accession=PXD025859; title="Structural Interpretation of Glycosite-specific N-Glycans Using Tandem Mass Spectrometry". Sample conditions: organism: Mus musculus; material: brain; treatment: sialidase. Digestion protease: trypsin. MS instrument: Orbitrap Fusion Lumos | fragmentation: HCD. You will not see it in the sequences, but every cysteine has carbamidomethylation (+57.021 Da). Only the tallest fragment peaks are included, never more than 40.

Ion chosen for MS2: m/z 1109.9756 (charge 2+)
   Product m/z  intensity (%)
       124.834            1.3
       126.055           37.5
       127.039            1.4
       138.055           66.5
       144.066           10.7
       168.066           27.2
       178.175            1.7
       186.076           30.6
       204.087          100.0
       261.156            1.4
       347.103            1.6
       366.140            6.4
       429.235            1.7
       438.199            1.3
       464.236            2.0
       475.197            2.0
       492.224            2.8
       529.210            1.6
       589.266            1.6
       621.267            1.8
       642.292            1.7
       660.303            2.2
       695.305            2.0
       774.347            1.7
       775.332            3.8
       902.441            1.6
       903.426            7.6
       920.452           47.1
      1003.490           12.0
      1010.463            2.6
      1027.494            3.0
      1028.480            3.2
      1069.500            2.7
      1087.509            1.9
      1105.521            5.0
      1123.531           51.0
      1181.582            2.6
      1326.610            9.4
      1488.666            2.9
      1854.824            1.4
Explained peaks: 138.055 is ox HexNAc fragment; 144.066 is ox HexNAc fragment; 168.066 is ox HexNAc-2H2O; 186.076 is ox HexNAc-H2O; 204.087 is ox HexNAc; 261.156 is y2; 366.140 is ox HexHexNAc; 429.235 is b4; 475.197 is y4-17; 492.224 is y4; 589.266 is b5; 621.267 is y5; 642.292 is b6-18; 660.303 is b6; 774.347 is b7; 920.452 is Y0; 1123.531 is Y1; 1326.610 is Y2; 1488.666 is Y3
Peptide matches:
#1 LSVECANK with an N-glycan of about 1298 Da, composition not settled [90%]
Observed mass: 2217.937 Da